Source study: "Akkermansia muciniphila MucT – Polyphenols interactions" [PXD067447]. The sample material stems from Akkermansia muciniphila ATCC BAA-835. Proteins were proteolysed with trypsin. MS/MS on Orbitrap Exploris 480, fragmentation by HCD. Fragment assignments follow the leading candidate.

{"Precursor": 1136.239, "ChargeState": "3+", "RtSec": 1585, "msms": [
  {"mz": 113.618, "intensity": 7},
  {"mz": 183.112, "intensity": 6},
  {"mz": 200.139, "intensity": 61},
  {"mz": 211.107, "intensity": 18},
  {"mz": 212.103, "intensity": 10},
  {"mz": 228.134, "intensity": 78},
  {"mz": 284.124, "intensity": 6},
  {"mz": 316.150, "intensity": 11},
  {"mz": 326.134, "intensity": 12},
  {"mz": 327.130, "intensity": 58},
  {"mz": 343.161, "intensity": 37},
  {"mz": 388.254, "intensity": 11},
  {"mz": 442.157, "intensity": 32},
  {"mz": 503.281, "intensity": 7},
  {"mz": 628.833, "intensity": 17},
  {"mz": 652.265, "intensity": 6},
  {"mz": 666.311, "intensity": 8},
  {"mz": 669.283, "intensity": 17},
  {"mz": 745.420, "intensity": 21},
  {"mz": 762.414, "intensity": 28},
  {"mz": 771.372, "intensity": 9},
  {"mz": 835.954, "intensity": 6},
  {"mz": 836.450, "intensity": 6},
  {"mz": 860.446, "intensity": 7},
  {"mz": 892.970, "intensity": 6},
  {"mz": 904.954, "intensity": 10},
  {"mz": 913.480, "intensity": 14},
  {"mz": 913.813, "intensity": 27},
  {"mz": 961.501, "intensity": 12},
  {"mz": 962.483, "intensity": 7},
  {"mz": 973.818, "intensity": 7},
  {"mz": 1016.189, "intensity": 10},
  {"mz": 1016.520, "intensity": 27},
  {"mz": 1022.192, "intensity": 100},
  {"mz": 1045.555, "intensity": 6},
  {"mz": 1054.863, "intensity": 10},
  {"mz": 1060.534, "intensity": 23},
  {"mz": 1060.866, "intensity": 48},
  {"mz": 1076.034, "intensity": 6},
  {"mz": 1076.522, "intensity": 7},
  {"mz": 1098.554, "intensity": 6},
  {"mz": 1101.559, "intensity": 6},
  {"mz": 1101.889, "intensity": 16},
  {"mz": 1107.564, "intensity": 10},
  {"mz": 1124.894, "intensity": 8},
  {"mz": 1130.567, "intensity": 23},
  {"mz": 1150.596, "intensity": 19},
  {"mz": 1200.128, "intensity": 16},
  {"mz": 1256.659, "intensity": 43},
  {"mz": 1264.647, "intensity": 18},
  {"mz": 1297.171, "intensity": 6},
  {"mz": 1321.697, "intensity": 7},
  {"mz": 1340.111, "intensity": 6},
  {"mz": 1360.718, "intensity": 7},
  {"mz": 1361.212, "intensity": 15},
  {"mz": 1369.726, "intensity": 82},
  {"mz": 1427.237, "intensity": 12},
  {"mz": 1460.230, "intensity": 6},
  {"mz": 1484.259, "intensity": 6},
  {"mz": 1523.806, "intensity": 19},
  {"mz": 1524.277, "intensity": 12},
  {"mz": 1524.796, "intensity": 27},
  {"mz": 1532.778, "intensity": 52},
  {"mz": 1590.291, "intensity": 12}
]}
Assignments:
200.14	a2
211.11	b2-NH3
212.10	int(PN)
228.13	b2
316.15	int(EVS)
326.13	b3-NH3
327.13	int(DPN)
343.16	b3
388.25	y3
442.16	int(DPND)
503.28	y4
628.83	y11²⁺
652.27	b6-NH3
666.31	int(PNDPIE)
669.28	b6
745.42	y6
762.41	y14²⁺
835.95	y15²⁺
836.45	y15²⁺+i
860.45	y7
892.97	y16²⁺
961.50	y17²⁺
1022.19	y27³⁺
1045.56	y9
1060.53	y28³⁺
1060.87	y28³⁺+i
1076.03	b19²⁺
1098.55	y19-NH3²⁺
1130.57	p-NH3³⁺
1150.60	y20²⁺
1200.13	y21²⁺
1256.66	y11
1264.65	y22²⁺
1360.72	y24-H2O²⁺
1361.21	y24-NH3²⁺
1427.24	y25²⁺
1484.26	y26²⁺
1523.81	y14
1524.28	y27-NH3²⁺
1532.78	y27²⁺
1590.29	y28²⁺
Assignment: NLDPNDPIEVSYKHNFPGLPNGKDNKDQLK - 99%
Modified residues: none | Molecular formula: C150H232N42O49 | Theoretical neutral mass: 3405.6953 Da | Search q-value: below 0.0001 | Protein: Sulfatase (Amuc_0121, B2ULS2) | Precursor neutral mass: 3405.695 Da